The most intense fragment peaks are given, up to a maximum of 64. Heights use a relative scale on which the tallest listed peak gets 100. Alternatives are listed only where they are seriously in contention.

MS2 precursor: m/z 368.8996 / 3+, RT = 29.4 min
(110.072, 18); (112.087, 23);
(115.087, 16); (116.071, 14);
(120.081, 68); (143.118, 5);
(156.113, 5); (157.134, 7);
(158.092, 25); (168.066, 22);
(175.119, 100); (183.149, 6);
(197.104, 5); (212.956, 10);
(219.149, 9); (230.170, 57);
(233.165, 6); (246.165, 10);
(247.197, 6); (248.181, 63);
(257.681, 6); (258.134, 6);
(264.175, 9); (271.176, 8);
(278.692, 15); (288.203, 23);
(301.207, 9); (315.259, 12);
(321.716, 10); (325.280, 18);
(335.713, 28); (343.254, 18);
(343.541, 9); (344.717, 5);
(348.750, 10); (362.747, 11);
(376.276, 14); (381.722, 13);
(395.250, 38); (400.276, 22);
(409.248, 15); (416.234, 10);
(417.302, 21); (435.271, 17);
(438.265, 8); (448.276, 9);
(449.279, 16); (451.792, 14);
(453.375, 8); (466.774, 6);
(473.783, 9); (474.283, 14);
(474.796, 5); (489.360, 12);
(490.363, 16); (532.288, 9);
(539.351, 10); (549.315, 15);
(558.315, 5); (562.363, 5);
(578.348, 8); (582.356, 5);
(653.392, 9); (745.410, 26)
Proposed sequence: [+229.1629]-IGRNFLR
P(correct): 99%
Close rivals: none found
Mods: a TMT 6/10/11-plex tag on the N-terminus
Precursor mass error: +0.3 ppm
Explained intensity: 50%
Bond coverage: 6 of 6
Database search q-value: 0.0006
Neutral mass: 1103.677 Da
Peak annotations: y(1) = 175.119, y(2) = 288.203, y(3) = 435.271, y(4) = 549.315, y(6)^2+ = 381.722, b(1) = 343.254, b(2) = 400.276, b(3)^2+ = 278.692, b(4)^2+ = 335.713, b(5)^2+ = 409.248, y(1)-NH3 = 158.092, y(2)-NH3 = 271.176, y(4)-NH3 = 532.288, y(6)-NH3 = 745.410, b(3)-NH3 = 539.351, b(4)-NH3 = 653.392, a(1) = 315.259, immonium R-NH3 = 112.087, immonium F = 120.081, intact tag = 230.170

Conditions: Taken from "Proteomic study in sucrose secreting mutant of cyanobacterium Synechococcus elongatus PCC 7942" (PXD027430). Sample organism: Synechococcus elongatus PCC 7942 = FACHB-805. Conditions of this sample: strain: PCC 7942. Protease used: trypsin. The peptides were measured on Q Exactive HF.